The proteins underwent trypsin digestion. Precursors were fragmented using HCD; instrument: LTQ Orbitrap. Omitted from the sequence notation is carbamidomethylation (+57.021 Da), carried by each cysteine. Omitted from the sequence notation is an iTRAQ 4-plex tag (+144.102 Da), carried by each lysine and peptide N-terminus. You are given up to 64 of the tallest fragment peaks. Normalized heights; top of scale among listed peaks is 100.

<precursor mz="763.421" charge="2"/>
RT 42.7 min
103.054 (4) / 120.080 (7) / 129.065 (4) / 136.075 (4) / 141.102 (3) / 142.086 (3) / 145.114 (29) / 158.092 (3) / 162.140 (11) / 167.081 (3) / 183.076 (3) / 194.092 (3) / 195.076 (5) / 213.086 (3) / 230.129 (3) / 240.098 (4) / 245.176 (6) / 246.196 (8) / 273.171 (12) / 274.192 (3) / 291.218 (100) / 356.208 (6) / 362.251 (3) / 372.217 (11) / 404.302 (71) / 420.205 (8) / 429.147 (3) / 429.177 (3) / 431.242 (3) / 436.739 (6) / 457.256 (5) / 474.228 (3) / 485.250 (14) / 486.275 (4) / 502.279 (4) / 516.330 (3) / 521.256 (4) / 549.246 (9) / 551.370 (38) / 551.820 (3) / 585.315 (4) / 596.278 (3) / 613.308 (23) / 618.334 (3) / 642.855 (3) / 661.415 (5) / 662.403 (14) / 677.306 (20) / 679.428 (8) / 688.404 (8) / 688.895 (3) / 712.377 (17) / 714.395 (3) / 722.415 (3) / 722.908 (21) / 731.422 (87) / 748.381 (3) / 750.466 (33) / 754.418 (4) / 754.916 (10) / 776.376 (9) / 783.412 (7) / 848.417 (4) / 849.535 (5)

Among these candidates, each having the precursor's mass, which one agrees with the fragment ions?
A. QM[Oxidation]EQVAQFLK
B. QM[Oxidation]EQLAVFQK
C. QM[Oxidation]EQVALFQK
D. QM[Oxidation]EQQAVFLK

Answer: A

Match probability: 99%
Labelled peaks: [(120.08, "immonium F"), (245.18, "a1"), (273.17, "b1"), (274.19, "y1-NH3"), (291.22, "y1"), (356.21, "b2-CH4SO"), (404.30, "y2"), (420.21, "b2"), (485.25, "b3-CH4SO"), (521.26, "a3"), (549.25, "b3"), (551.37, "y3"), (613.31, "b4-CH4SO"), (618.33, "y9-H2O++"), (661.42, "y4-H2O"), (662.40, "y4-NH3"), (677.31, "b4"), (679.43, "y4"), (712.38, "b5-CH4SO"), (731.42, "p-CH4SO++"), (748.38, "a5"), (750.47, "y5"), (754.42, "p-H2O++"), (754.92, "p-NH3++"), (776.38, "b5"), (783.41, "b6-CH4SO"), (849.54, "y6")]